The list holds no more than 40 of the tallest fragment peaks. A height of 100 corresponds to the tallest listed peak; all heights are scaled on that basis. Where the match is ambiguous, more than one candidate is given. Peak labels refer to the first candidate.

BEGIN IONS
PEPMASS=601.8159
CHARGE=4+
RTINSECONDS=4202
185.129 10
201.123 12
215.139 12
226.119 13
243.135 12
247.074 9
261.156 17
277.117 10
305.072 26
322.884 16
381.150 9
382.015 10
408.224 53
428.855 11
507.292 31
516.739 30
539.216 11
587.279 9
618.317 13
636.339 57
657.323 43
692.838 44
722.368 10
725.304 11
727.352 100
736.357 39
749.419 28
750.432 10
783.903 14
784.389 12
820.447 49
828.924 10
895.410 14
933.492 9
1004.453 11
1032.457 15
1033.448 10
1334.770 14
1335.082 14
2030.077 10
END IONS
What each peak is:
mz,ion
261.16,y2
408.22,y3
507.29,y4
636.34,y5
749.42,y6
820.45,y7
381.15,b4
539.22,b6
725.30,b7
895.41,b9
1032.46,b10
516.74,b10^2+
657.32,b13^2+
692.84,b14^2+
736.36,b15^2+
618.32,y5-H2O
727.35,b15-H2O^2+
783.90,b16-H2O^2+
185.13,internal-AL
201.12,internal-SI
215.14,internal-LE-CO
243.14,internal-LE
Hits:
* AGHDGTWVAHPALASIALEVFNK (0.99)
Modifications: none
Precursor mass error: +0.4 ppm
Explained intensity: 75%
Bond coverage: 14 of 22
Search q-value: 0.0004
Protein's organism: Sordaria macrospora
Neutral mass: 2403.234 Da

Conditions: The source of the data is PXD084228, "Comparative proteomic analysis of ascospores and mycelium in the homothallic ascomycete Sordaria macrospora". Origin (species): Sordaria macrospora. The sample: genotype: wild type; medium: SWG medium. Cleaved with trypsin. Peptides were fragmented with HCD and the spectra were recorded on Q Exactive HF.